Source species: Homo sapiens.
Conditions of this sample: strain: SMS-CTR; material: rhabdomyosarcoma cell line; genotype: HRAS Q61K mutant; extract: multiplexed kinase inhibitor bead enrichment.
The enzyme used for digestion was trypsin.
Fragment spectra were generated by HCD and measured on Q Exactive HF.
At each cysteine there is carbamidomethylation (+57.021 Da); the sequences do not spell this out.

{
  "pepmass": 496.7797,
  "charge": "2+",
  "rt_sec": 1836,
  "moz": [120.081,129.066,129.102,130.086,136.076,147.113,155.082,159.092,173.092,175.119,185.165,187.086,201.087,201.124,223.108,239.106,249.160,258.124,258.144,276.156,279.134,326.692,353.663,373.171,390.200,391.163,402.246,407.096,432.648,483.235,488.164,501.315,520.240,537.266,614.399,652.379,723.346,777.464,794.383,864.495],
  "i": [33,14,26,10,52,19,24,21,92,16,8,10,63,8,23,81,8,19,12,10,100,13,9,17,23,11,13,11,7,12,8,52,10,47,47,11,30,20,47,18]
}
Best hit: GASYLVQVR
Assignment confidence: confident
Modifications: none | Molecular formula: C44H73N13O13 | Error: -0.2 ppm | Explained intensity: 22% | Bond coverage: 6 of 8 | Source protein: Ephrin type-B receptor 4 (EPHB4, P54760) | Position in protein: 500-508 | Species: Homo sapiens | Order not shown by the fragments: G1-A2, Q7-V8
Interpreted peaks: 175.119: y1; 402.246: y3; 501.315: y4; 614.399: y5; 777.464: y6; 864.495: y7; 129.066: b2; 136.076: imm. Y